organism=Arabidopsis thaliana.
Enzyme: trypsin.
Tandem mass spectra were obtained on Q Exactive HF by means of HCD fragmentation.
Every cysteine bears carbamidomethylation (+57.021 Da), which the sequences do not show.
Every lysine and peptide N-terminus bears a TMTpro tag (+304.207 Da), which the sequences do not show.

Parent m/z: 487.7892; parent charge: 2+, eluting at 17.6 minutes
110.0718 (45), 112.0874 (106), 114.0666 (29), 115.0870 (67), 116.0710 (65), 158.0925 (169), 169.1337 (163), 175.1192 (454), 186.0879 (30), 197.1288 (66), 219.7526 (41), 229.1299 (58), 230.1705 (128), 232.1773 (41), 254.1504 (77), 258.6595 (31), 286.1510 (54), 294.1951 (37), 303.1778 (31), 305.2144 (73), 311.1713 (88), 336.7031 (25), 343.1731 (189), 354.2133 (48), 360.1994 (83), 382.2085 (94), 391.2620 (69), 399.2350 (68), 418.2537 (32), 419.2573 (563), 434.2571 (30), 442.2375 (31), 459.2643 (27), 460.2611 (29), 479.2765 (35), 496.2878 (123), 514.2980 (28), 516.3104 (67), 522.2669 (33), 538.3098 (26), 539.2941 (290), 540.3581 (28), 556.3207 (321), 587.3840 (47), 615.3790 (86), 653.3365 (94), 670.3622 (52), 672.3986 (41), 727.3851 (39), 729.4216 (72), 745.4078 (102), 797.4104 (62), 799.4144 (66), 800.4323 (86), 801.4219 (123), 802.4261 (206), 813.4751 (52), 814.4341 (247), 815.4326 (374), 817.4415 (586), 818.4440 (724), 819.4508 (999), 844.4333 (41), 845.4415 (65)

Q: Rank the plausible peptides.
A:
  NPVGGAR (confidence 99%)

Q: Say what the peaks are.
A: 175.1192 (y1); 303.1778 (y3); 360.1994 (y4); 459.2643 (y5); 556.3207 (y6); 419.2573 (b1); 516.3104 (b2); 615.3790 (b3); 672.3986 (b4); 729.4216 (b5); 158.0925 (y1-NH3); 229.1299 (y2-NH3); 286.1510 (y3-NH3); 343.1731 (y4-NH3); 442.2375 (y5-NH3); 539.2941 (y6-NH3); 391.2620 (a1); 587.3840 (a3); 479.2765 (precursor-NH3++); 186.0879 (int. GGA); 254.1504 (int. PVG); 311.1713 (int. PVGG); 382.2085 (int. PVGGA); 112.0874 (imm(R-NH3)); 305.2144 (whole tag)